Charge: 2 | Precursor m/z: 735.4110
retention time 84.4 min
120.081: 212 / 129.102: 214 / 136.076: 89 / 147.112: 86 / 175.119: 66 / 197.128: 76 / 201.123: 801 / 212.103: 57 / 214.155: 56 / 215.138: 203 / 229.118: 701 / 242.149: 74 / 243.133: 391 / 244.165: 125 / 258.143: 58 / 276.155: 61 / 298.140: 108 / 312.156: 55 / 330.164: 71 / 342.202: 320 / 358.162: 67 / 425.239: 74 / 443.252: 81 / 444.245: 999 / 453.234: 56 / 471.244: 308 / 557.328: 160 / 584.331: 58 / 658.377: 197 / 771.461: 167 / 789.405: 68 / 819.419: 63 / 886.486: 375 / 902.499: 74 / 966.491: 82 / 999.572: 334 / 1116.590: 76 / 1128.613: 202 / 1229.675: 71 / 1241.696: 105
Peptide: DILEIDLTLPAEK - 99%
Molecular formula: C66H112N14O23
Precursor error: +3.4 ppm
Matched intensity: 83%
Residues whose order the peaks leave open: D1-I2, P10-A11
Ions assigned:
y_1-H2O: 129.102
y_1: 147.112
LT-H2O internal: 197.128
a_2: 201.123
LT internal: 215.138
b_2: 229.118
LE internal: 243.133
y_2-H2O: 258.143
y_2: 276.155
PAE internal: 298.140
y_3-NH3: 330.164
b_3: 342.202
EID internal: 358.162
a_4: 443.252
y_4: 444.245
b_4-H2O: 453.234
b_4: 471.244
y_5: 557.328
b_5: 584.331
y_6: 658.377
y_7: 771.461
y_8: 886.486
y_9: 999.572
y_10: 1128.613
y_11: 1241.696

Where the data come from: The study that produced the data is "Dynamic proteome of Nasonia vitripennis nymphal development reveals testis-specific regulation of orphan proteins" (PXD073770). Species of origin: Nasonia vitripennis. Digestion enzyme: trypsin. The data come from Q Exactive HF.